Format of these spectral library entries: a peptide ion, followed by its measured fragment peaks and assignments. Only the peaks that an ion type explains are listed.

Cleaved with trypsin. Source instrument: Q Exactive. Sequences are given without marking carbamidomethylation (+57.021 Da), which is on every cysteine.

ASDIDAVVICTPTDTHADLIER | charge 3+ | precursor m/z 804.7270
171.113 [72] [int(AV)]
175.119 [95] [y1]
185.166 [89] [int(VI-28)]
201.124 [176] [int(DI-28)]
213.161 [72] [int(VI)]
229.119 [92] [int(DI)]
256.094 [255] [b3-18]
274.104 [456] [b3]
286.142 [207] [int(DAV)]
300.157 [57] [int(IDA)]
359.194 [61] [a4]
373.194 [62] [int(VIC)]
385.212 [161] [int(DAVV)]
387.194 [61] [b4]
415.183 [88] [int(DIDA)]
484.208 [48] [b5-18]
502.217 [55] [b5]
530.337 [160] [y4]
573.257 [201] [b6]
625.318 [52] [y11-18^2]
634.322 [354] [y11^2]
645.364 [51] [y5]
672.316 [68] [b7]
675.842 [66] [y12-18^2]
684.851 [220] [y12^2]
716.398 [84] [y6]
756.359 [64] [y13-17^2]
764.858 [384] [y13^2]
821.410 [211] [y14^2]
853.455 [57] [y7]
870.938 [235] [y15^2]
954.507 [150] [y8]
1153.567 [67] [y10-17]
1267.635 [999] [y11]
1368.696 [283] [y12]
1528.728 [266] [y13]
1641.793 [83] [y14]
P(correct): 0.99

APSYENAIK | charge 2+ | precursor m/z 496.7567
70.066 [999] [imm. P]
84.082 [81] [imm. K-17]
86.097 [277] [imm. L/I]
129.103 [130] [y1-18]
130.087 [107] [y1-17]
136.076 [34] [imm. Y]
141.103 [483] [a2]
147.114 [249] [y1]
157.099 [80] [int(PS-28)]
169.098 [249] [b2]
185.093 [128] [int(PS)]
256.132 [39] [b3]
260.199 [47] [y2]
299.173 [34] [int(NAI)]
315.131 [33] [int(ENA)]
331.236 [20] [y3]
403.706 [15] [y7-18^2]
445.278 [73] [y4]
452.234 [17] [y8-18^2]
452.732 [19] [y8-17^2]
461.241 [913] [y8^2]
477.200 [16] [int(PSYE)]
478.196 [18] [int(YENA)]
487.751 [19] [parent-18^2]
574.322 [142] [y5]
645.255 [41] [b6-17]
662.281 [63] [b6]
737.387 [203] [y6]
807.392 [16] [y7-17]
824.420 [626] [y7]
921.474 [77] [y8]
P(correct): 0.99

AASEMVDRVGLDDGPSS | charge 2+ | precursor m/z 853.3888
143.082 [253] [b2]
155.083 [133] [int(GP)]
157.098 [119] [int(VG)]
175.073 [84] [y2-18]
185.093 [326] [int(PS)]
193.082 [76] [y2]
199.073 [95] [int(SE-18)]
212.104 [102] [b3-18]
217.084 [185] [int(SE)]
230.115 [158] [b3]
242.115 [183] [int(GPS)]
270.108 [90] [int(DGP)]
272.125 [110] [y3-18]
290.136 [999] [y3]
329.147 [146] [y4-18]
341.148 [220] [b4-18]
347.158 [314] [y4]
348.124 [144] [int(SEM)]
359.158 [172] [b4]
444.178 [73] [y5-18]
462.188 [133] [y5]
472.184 [141] [b5-18]
490.198 [166] [b5]
559.206 [104] [y6-18]
577.214 [146] [y6]
729.308 [98] [y8-18]
747.321 [149] [y8]
791.869 [72] [b16-18^2]
846.391 [83] [y9]
860.399 [536] [b8]
931.471 [266] [a9]
959.468 [456] [b9]
1002.490 [205] [y10]
1016.492 [247] [b10]
1099.512 [121] [y11-18]
1101.576 [174] [a11]
1117.520 [566] [y11]
1129.575 [461] [b11]
1198.571 [95] [y12-18]
1216.588 [509] [y12]
1244.599 [425] [b12]
1329.631 [84] [y13-18]
1347.631 [381] [y13]
1359.632 [576] [b13]
1416.652 [939] [b14]
1476.661 [82] [y14]
1563.709 [131] [y15]
P(correct): 0.99

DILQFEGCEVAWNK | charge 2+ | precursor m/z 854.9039
120.081 [76] [imm. F]
129.103 [227] [y1-18]
130.087 [48] [y1-17]
147.114 [164] [y1]
159.092 [39] [imm. W]
201.125 [768] [a2]
229.120 [999] [b2]
242.152 [547] [int(LQ)]
244.131 [72] [y2-17]
258.126 [34] [int(AW)]
261.157 [441] [y2]
276.136 [38] [int(QF)]
301.133 [27] [int(WN)]
324.194 [26] [b3-18]
342.204 [273] [b3]
447.237 [291] [y3]
470.263 [160] [b4]
518.276 [454] [y4]
617.343 [166] [y5]
675.304 [197] [y11-18^2]
684.309 [27] [y11^2]
746.388 [110] [y6]
906.420 [119] [y7]
1074.471 [40] [b9-18]
1239.552 [770] [y10]
1350.584 [143] [y11-17]
1367.611 [164] [y11]
P(correct): 0.99